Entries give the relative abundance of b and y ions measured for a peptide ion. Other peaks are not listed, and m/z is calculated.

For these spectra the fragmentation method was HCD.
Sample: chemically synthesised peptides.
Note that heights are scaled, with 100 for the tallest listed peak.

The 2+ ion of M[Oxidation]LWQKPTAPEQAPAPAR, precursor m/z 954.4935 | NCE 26
261.127 7 b2
447.206 20 b3
511.299 3 y5
575.265 13 b4
667.365 3 y13^2
703.360 3 b5
824.434 10 y15^2
936.490 17 y9
972.497 3 b8
1205.627 100 y12
1333.722 17 y13
1461.781 7 y14

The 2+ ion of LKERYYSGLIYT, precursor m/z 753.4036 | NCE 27
120.066 4 y1
242.186 2 b2
283.129 71 y2
371.229 4 b3
396.213 3 y3
499.259 8 b8^2
527.330 1 b4
555.801 100 b9^2
612.343 99 b10^2
690.393 2 b5
693.874 52 b11^2
696.862 1 y11^2
853.457 8 b6
940.489 4 b7
997.510 9 b8
1110.594 68 b9
1223.678 88 b10
1264.621 5 y10
1386.742 3 b11

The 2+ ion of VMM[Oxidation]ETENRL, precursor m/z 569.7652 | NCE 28
132.102 1 y1
231.116 29 b2
288.203 3 y2
378.152 16 b3
402.246 13 y3
454.711 45 y7^2
504.218 4 b8^2
507.194 5 b4
520.231 56 y8^2
531.289 20 y4
632.336 48 y5
761.379 74 y6
908.414 100 y7
1039.455 14 y8

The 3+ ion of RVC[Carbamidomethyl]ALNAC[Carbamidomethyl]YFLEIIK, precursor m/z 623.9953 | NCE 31
147.113 22 y1
208.607 5 b3^2
244.126 7 b4^2
256.177 4 b2
260.197 22 y2
300.668 13 b5^2
357.689 14 b6^2
373.281 20 y3
381.742 3 y6^2
393.208 46 b7^2
416.207 21 b3
463.273 4 y7^2
487.245 95 b4
502.324 27 y4
543.289 6 y8^2
554.755 3 b9^2
600.329 75 b5
615.408 49 y5
628.289 4 b10^2
714.372 100 b6
762.476 89 y6
785.409 63 b7
925.539 82 y7
945.439 29 b8
1085.570 30 y8
1108.503 12 b9
1156.607 10 y9
1255.571 4 b10
1270.650 5 y10

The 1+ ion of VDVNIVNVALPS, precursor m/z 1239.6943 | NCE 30
215.103 17 b2
314.171 11 b3
428.214 55 b4
541.298 100 b5
640.366 25 b6
754.409 63 b7
853.478 57 b8
924.515 31 b9

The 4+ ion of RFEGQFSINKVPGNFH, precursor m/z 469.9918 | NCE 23
156.077 17 y1
245.624 2 b4^2
286.135 31 y5^2
303.145 3 y2
304.177 9 b2
309.653 10 b5^2
342.522 3 y9^3
371.533 4 y10^3
383.188 4 b6^2
399.716 2 y7^2
403.212 1 b10^3
417.188 3 y3
420.556 7 y11^3
426.704 7 b7^2
433.219 19 b3
456.738 28 y8^2
474.210 8 y4
490.241 23 b4
513.280 31 y9^2
556.796 76 y10^2
571.262 100 y5
574.286 1 y15^3
604.315 5 b10^2
618.299 76 b5
630.330 52 y11^2
653.849 10 b11^2
670.331 9 y6
765.368 11 b6
798.426 3 y7
852.400 5 b7
912.469 2 y8
965.484 5 b8
1079.527 6 b9

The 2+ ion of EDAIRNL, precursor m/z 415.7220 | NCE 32
132.102 19 y1
245.077 13 b2
246.145 4 y2
258.169 2 y4^2
316.114 3 b3
402.246 100 y3
515.330 61 y4
585.299 4 b5
586.367 77 y5
699.342 2 b6
701.394 27 y6